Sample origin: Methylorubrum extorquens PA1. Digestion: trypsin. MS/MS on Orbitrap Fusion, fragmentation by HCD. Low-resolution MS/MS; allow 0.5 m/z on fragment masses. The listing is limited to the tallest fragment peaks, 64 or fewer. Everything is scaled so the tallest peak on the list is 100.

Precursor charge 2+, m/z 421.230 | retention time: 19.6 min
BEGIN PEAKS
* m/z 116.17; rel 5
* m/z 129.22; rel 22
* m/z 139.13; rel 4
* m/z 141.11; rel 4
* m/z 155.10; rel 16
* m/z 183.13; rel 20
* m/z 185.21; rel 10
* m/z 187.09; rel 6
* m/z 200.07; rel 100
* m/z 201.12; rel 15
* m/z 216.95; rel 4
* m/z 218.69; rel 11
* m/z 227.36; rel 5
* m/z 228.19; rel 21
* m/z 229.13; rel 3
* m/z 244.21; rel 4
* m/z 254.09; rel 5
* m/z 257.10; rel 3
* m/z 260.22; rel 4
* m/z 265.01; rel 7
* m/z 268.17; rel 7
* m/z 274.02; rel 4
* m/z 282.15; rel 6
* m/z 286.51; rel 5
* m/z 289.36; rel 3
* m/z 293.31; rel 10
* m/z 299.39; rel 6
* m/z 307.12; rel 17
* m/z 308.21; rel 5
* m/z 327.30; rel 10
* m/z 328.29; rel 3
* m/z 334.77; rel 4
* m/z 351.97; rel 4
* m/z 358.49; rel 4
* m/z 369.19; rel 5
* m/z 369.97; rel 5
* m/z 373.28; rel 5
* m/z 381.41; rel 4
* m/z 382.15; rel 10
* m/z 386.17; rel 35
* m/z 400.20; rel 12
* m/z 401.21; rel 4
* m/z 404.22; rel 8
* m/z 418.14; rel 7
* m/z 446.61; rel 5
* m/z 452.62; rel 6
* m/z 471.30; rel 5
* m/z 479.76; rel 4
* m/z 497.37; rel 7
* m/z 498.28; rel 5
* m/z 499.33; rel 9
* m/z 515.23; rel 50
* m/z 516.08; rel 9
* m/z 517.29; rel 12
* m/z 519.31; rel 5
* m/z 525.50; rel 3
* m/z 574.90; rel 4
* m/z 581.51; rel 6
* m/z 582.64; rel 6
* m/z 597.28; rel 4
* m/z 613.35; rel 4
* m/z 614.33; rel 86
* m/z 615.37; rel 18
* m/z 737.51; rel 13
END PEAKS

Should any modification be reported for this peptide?
None to report.

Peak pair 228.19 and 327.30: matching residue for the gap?
Gap: 99.11 | Match: valine (V) | Residue mass: 99.07

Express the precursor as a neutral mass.
A neutral mass of 840.445 Da follows from (m/z − 1.00728) × 2.

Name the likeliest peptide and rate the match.
- NLVENRP	0.90

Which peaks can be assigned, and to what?
y1: 116.17
y3: 386.17
y4: 515.23
y5: 614.33
b2: 228.19
b3: 327.30
y3-17: 369.19
y5-17: 597.28
a2: 200.07
y4 iso1: 516.08
y5 iso1: 615.37

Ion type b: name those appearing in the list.
b2 and b3.